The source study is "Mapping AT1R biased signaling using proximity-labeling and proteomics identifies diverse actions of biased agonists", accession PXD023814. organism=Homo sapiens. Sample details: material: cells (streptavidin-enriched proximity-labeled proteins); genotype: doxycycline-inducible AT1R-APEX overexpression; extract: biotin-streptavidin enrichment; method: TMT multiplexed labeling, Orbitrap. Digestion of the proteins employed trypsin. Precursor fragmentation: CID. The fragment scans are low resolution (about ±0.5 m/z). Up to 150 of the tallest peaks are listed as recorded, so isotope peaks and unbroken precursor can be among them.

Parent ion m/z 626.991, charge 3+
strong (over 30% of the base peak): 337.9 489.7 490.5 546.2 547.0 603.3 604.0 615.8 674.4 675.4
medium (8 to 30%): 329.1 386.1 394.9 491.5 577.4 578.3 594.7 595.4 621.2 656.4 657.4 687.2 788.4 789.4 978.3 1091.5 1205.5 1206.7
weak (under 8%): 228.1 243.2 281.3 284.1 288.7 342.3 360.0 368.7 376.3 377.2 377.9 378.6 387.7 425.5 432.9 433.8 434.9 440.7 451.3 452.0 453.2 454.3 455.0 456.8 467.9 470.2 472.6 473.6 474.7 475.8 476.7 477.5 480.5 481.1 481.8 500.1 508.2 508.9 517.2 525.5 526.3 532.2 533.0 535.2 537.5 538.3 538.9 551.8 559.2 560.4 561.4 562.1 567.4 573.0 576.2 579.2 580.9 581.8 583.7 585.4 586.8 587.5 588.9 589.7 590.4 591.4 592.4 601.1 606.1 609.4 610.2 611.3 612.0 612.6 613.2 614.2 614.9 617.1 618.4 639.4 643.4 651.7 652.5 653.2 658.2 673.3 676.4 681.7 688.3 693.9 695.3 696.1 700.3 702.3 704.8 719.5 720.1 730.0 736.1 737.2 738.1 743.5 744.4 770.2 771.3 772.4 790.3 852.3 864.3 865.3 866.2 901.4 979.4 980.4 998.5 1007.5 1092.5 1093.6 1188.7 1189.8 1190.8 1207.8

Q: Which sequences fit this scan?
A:
1. [TMT6plex]-C[Carbamidomethyl]VSC[Carbamidomethyl]QNLNPSNK[TMT6plex]	0.99

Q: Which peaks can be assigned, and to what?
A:
376.3,y(1)
577.4,y(3)
674.4,y(4)
337.9,y(4)++
788.4,y(5)
394.9,y(5)++
451.3,y(6)++
576.2,b(3)
864.3,b(5)
978.3,b(6)
489.7,b(6)++
1091.5,b(7)
546.2,b(7)++
1205.5,b(8)
603.3,b(8)++
656.4,y(4)-H2O
621.2,precursor-H2O+++
675.4,y(4) isotope
789.4,y(5) isotope
979.4,b(6) isotope
1092.5,b(7) isotope

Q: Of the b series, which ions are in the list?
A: b3, b5, b6, b7 and b8.

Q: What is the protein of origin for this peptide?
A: E3 SUMO-protein ligase RanBP2 (RANBP2, P49792), residues 1372 to 1383.